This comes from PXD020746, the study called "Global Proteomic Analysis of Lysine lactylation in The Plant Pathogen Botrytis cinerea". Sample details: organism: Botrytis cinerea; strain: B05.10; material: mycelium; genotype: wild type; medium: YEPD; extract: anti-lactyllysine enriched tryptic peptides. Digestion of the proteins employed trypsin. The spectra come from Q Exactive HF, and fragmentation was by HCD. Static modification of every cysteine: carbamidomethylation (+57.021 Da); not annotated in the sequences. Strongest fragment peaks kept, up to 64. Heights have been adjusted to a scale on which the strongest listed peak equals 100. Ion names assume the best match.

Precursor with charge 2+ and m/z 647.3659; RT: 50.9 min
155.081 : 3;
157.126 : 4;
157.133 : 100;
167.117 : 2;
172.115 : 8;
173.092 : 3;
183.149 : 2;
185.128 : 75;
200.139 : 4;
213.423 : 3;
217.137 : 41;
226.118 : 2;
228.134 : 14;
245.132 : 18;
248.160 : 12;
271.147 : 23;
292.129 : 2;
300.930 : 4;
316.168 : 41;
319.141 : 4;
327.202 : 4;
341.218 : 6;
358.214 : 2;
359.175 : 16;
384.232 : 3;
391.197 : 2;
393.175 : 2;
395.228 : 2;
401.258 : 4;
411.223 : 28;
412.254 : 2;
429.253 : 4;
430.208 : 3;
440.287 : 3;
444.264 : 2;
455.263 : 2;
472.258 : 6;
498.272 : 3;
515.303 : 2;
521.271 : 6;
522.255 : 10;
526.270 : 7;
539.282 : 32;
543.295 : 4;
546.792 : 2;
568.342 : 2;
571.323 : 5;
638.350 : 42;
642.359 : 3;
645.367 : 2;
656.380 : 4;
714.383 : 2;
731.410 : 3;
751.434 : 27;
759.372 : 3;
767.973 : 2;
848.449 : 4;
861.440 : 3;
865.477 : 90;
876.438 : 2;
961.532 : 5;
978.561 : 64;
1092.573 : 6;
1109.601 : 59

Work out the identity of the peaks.
248.160 is y2 +TK, 411.223 is y3 +Y, 539.282 is y4 +Q, 638.350 is y5 +V, 751.434 is y6 +L, 865.477 is y7 +N, 978.561 is y8 +L, 1109.601 is y9 +M, 185.128 is b2 +AI, 316.168 is b3 +M, 429.253 is b4 +L, 543.295 is b5 +N, 656.380 is b6 +L, 521.271 is y4-H2O, 522.255 is y4-NH3, 848.449 is y7-NH3, 961.532 is y8-NH3, 1092.573 is y9-NH3, 546.792 is y9-NH3++, 167.117 is b2-H2O, 526.270 is b5-NH3, 157.133 is a2, 401.258 is a4, 515.303 is a5, 200.139 is internal-LN-CO, 217.137 is internal-IM-CO, 228.134 is internal-LN, 245.132 is internal-IM, 292.129 is internal-QY, 327.202 is internal-NLV, 341.218 is internal-LNL, 358.214 is internal-IML, 359.175 is internal-MLN, 391.197 is internal-VQY, 393.175 is internal-QYT, 440.287 is internal-LNLV, 455.263 is internal-NLVQ, 472.258 is internal-IMLN

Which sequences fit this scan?
AIMLNLVQYTK
Chance of being right: 0.99